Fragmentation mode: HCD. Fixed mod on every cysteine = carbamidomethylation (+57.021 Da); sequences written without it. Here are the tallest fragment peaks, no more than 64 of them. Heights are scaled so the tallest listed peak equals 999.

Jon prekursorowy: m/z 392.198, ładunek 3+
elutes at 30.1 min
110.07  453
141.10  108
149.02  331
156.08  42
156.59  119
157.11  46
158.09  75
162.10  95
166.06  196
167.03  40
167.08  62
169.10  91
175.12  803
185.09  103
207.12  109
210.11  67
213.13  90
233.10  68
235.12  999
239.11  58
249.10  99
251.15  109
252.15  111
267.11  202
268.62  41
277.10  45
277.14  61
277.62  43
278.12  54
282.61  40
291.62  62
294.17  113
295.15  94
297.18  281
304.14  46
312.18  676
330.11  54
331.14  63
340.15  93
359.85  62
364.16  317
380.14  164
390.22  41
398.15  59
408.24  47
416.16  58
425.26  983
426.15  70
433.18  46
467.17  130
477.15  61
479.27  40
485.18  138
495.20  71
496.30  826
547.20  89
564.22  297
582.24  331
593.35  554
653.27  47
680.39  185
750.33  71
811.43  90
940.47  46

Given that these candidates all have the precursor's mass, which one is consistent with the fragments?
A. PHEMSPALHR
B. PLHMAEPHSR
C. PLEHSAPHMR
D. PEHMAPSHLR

PHEMSPALHR, choice A. Number of matched b and y ions: 18 for A, 1 for B, 1 for C and 8 for D.

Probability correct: 99%
Ion assignments: 110.07 imm H | 141.10 int(PA-CO) | 156.59 y2 2+ | 157.11 y1-H2O | 158.09 y1-NH3 | 167.08 int(SP-H2O) | 169.10 int(PA) | 175.12 y1 | 185.09 int(SP) | 207.12 a2 | 213.13 y3 2+ | 235.12 b2 | 239.11 int(HE-CO) | 249.10 int(HE-H2O) | 251.15 int(LH) | 267.11 int(HE) | 282.61 b5-H2O 2+ | 291.62 b5 2+ | 294.17 y2-H2O | 295.15 y2-NH3 | 297.18 y5 2+ | 312.18 y2 | 331.14 b6-H2O 2+ | 340.15 b6 2+ | 359.85 y9 3+ | 364.16 b3 | 380.14 int(HEM-H2O) | 398.15 int(HEM) | 408.24 y3-NH3 | 425.26 y3 | 479.27 y4-NH3 | 485.18 int(HEMS) | 495.20 b4 | 496.30 y4 | 564.22 b5-H2O | 582.24 b5 | 593.35 y5 | 680.39 y6 | 750.33 b7 | 811.43 y7 | 940.47 y8